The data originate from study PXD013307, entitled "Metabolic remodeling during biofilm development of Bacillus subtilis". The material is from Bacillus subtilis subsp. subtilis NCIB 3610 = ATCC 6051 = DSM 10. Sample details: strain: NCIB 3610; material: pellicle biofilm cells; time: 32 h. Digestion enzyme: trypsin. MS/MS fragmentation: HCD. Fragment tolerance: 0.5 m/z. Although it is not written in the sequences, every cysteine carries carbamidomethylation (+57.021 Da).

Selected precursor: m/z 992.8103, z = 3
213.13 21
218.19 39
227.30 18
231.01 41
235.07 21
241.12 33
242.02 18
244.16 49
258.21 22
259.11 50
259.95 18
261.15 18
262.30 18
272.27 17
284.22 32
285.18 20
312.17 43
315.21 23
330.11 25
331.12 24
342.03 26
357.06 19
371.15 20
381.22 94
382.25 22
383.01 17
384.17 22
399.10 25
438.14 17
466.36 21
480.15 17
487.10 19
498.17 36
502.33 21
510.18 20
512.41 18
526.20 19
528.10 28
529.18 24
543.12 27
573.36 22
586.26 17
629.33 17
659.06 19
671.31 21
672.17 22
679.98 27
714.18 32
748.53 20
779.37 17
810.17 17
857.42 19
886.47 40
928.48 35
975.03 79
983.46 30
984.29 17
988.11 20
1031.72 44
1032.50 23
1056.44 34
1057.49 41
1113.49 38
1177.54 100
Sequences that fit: {"RPEDTDMVIFRENTEDIYAGIEYAK with an M+1 precursor": "80%", "RPEDTDMVIFREN[Deamidated]TEDIYAGIEYAK": "5%", "other": "15%"}
Deamidation and a 13C precursor both add about 1 Da.
Protein: Isocitrate dehydrogenase [NADP] (icd, P39126)
Residues: 134-158
Species: Bacillus subtilis
Interpreted peaks for the first candidate:
1177.54 b20(2+)
381.22 y3
975.03 b16(2+)
1031.72 b17(2+)
312.17 y5(2+)
1057.49 b9
886.47 y15(2+)
218.19 y2
1113.49 b18(2+)
498.17 b4
714.18 b6
382.25 y3 isotope
510.18 y4
480.15 b4-H2O